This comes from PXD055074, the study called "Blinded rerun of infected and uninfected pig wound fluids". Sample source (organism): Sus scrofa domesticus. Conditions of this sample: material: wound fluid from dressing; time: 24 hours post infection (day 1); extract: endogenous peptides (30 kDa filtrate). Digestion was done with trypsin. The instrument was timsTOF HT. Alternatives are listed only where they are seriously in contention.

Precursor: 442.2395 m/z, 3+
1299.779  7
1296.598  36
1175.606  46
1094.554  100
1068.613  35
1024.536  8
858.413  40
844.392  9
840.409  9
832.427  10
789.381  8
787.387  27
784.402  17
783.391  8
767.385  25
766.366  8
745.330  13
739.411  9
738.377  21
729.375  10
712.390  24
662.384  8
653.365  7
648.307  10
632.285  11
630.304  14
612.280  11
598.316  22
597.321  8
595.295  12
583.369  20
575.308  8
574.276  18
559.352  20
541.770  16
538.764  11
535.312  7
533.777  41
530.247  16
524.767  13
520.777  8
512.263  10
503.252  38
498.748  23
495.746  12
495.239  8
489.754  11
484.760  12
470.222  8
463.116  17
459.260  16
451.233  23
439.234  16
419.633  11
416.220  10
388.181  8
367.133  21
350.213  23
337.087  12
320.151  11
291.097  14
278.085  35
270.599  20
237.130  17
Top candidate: VHLSAEEKEAVL 99%
Modified residues: none | Formula: C58H97N15O20 | Theoretical neutral mass: 1323.7034 Da | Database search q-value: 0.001 | Residues the ladder does not order: V1-H2, S4-E7, K8-E9
Peaks accounted for:
1299.779  7 n/a
1296.598  36 n/a
1175.606  46 b11-H2O
1094.554  100 b10
1068.613  35 n/a
1024.536  8 n/a
858.413  40 n/a
844.392  9 n/a
840.409  9 n/a
832.427  10 n/a
789.381  8 n/a
787.387  27 n/a
784.402  17 n/a
783.391  8 n/a
767.385  25 n/a
766.366  8 b7
745.330  13 n/a
739.411  9 n/a
738.377  21 a7
729.375  10 n/a
712.390  24 n/a
662.384  8 n/a
653.365  7 n/a
648.307  10 n/a
632.285  11 n/a
630.304  14 n/a
612.280  11 n/a
598.316  22 n/a
597.321  8 b11++
595.295  12 n/a
583.369  20 n/a
575.308  8 n/a
574.276  18 n/a
559.352  20 y5
541.770  16 n/a
538.764  11 b10-H2O++
535.312  7 n/a
533.777  41 n/a
530.247  16 n/a
524.767  13 n/a
520.777  8 n/a
512.263  10 b9++
503.252  38 b9-H2O++
498.748  23 n/a
495.746  12 n/a
495.239  8 n/a
489.754  11 n/a
484.760  12 n/a
470.222  8 n/a
463.116  17 n/a
459.260  16 n/a
451.233  23 n/a
439.234  16 b8-NH3++
419.633  11 n/a
416.220  10 n/a
388.181  8 n/a
367.133  21 n/a
350.213  23 b3
337.087  12 n/a
320.151  11 n/a
291.097  14 n/a
278.085  35 n/a
270.599  20 n/a
237.130  17 b2